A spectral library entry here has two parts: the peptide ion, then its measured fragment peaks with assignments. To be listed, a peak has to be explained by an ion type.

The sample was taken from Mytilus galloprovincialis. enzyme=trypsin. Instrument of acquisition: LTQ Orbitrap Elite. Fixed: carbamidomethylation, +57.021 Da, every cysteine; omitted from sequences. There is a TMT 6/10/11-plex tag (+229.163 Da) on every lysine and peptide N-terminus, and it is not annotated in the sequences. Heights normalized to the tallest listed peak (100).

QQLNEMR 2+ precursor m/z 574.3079
101.070[8] immonium Q,
104.053[10] immonium M,
112.087[10] immonium R-17,
158.092[20] y1-17,
175.119[65] y1,
230.170[100] tag ion,
289.133[17] y2-17,
306.159[63] y2,
330.233[18] a1,
358.228[37] b1,
486.286[62] b2,
532.218[8] y4-17,
549.244[10] y4,
571.376[10] a3,
599.371[33] b3,
662.323[9] y5,
685.416[7] a4,
713.413[36] b4,
773.360[6] y6-17,
790.388[33] y6,
814.459[17] a5,
842.458[41] b5
Est. probability: 99%

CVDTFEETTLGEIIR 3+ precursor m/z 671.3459
102.055[34] immonium E,
120.081[93] immonium F,
587.355[51] y5,
604.296[73] b3,
705.349[100] b4,
801.479[53] y7,
824.417[50] a5,
852.414[69] b5,
902.527[71] y8,
981.455[62] b6
Est. probability: 99%

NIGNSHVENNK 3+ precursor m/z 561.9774
110.071[99] immonium H,
172.072[1] int. GN,
197.103[6] int. SH-28,
209.139[4] int. HV-28,
225.098[3] int. SH,
230.170[39] tag ion,
237.134[2] int. HV,
316.218[2] a1,
344.213[13] b1,
376.275[14] y1,
429.302[5] a2,
457.296[11] b2,
473.293[1] y2-17,
490.318[11] y2,
514.318[17] b3,
587.333[4] y3-17,
600.366[10] a4,
604.361[23] y3,
628.361[54] b4,
687.398[35] a5,
697.383[17] b5-18,
715.393[100] b5,
733.403[50] y4,
815.443[4] y5-17,
824.457[12] a6,
832.472[23] y5,
852.452[10] b6,
951.517[1] b7
Est. probability: 99%